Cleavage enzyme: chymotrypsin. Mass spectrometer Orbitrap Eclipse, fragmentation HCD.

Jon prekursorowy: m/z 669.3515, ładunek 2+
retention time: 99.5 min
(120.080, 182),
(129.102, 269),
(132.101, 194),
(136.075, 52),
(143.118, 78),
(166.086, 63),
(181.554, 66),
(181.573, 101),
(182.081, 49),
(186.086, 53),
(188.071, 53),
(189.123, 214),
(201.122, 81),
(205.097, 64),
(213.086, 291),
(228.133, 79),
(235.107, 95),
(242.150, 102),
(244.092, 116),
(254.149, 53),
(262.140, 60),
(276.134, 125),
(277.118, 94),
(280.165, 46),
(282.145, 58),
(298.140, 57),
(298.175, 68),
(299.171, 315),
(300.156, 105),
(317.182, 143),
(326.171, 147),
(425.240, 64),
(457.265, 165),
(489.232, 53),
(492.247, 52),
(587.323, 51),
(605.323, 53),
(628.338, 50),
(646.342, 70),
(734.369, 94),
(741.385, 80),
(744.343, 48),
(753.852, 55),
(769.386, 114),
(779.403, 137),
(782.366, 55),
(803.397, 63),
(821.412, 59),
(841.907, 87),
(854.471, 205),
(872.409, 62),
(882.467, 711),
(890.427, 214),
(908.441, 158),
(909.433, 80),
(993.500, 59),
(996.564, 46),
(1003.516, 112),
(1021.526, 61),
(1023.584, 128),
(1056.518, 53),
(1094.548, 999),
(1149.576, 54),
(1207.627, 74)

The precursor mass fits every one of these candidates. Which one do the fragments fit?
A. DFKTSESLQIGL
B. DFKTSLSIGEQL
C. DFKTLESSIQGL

Choice C, DFKTLESSIQGL. Matches among the b and y ions: 5 for A, 4 for B and 10 for C.

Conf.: 0.99
Fragment ions:
immonium F 120.08
y1 132.10
y2 189.12
a2 235.11
y3-H2O 299.17
y3-NH3 300.16
y3 317.18
b4 492.25
b5-H2O 587.32
b5 605.32
b6 734.37
b7-H2O 803.40
b7 821.41
b8-H2O 890.43
b8 908.44
b9-H2O 1003.52
b9 1021.53
b10 1149.58
Looks chimeric with: DSLPREALPDIL (2+), giving y4 457.27, b7 769.39, b8 882.47, y9 1023.58, b10 1094.55, b11 1207.63